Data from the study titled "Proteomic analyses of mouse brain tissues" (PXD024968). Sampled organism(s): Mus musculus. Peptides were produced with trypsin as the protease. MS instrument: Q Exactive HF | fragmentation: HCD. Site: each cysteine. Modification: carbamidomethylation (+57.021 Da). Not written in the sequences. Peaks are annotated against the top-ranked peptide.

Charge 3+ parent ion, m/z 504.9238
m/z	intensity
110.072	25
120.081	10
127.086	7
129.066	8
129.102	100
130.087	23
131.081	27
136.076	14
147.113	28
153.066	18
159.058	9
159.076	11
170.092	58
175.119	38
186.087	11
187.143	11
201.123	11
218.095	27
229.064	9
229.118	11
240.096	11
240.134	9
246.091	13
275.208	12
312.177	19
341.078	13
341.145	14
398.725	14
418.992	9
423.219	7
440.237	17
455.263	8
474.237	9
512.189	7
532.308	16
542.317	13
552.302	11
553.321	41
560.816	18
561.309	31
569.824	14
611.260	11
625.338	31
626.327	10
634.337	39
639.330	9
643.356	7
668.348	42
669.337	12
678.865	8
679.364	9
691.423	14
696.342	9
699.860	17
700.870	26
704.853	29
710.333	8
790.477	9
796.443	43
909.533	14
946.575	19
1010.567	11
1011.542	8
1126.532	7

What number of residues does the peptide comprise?
The peptide has 12 residues.

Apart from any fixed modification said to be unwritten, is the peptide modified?
No modification to report.

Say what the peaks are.
175.119 is y1 | 312.177 is y2 | 440.237 is y3 | 553.321 is y4 | 668.348 is y5 | 796.443 is y6 | 398.725 is y6(2+) | 909.533 is y7 | 455.263 is y7(2+) | 1010.567 is y8 | 569.824 is y9(2+) | 634.337 is y10(2+) | 699.860 is y11(2+) | 246.091 is b2 | 423.219 is b7(2+) | 560.816 is y9-18(2+) | 561.309 is y9-17(2+) | 625.338 is y10-18(2+) | 229.064 is b2-17 | 218.095 is a2 | 201.123 is internal DL-28 | 229.118 is internal DL | 110.072 is H immonium

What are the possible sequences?
1. NMEQTIKDLQHR (confidence 99%)

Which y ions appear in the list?
y1, y2, y3, y4, y5, y6, y7, y8, y9, y10 and y11.

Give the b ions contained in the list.
b2 and b7.